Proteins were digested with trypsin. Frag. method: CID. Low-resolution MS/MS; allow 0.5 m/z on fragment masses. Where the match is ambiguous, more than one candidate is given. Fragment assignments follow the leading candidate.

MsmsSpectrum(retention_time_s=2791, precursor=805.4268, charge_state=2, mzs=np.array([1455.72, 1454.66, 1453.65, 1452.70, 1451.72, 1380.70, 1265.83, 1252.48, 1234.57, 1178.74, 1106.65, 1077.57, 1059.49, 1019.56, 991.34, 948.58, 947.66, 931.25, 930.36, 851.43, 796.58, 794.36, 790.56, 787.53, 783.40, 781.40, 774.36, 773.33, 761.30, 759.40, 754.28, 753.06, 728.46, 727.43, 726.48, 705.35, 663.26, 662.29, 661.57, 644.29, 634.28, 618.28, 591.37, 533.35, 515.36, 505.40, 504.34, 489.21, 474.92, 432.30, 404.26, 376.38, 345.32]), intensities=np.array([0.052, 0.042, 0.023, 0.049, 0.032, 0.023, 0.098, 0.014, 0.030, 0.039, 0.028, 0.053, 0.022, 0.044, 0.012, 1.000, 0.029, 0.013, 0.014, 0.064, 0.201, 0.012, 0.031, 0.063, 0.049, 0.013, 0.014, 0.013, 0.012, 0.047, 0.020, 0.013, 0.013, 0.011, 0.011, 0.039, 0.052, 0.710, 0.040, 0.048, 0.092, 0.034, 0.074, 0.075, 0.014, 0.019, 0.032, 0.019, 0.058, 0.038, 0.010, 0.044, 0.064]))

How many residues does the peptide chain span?
The peptide is 10 residues long.

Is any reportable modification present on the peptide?
Yes, list a TMT 6/10/11-plex tag on the N-terminus and a TMT 6/10/11-plex tag on K10.

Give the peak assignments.
345.32: b1 | 376.38: y1 | 432.30: b2 | 474.92: y6 2+ | 504.34: y2 | 533.35: b3 | 591.37: y3 | 634.28: a4 | 644.29: b4-H2O | 662.29: b4 | 663.26: b4 M+1 | 759.40: b5 | 796.58: prec-H2O 2+ | 851.43: y5 | 948.58: y6 | 1019.56: b7 | 1059.49: y7-H2O | 1077.57: y7 | 1106.65: b8 | 1178.74: y8 | 1234.57: b9 | 1265.83: y9

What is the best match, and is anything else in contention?
[TMT6plex]-DSTEPPYSQK[TMT6plex] - near certain, 99%

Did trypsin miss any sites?
It has none.

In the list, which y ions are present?
y1, y2, y3, y5, y6, y7, y8 and y9.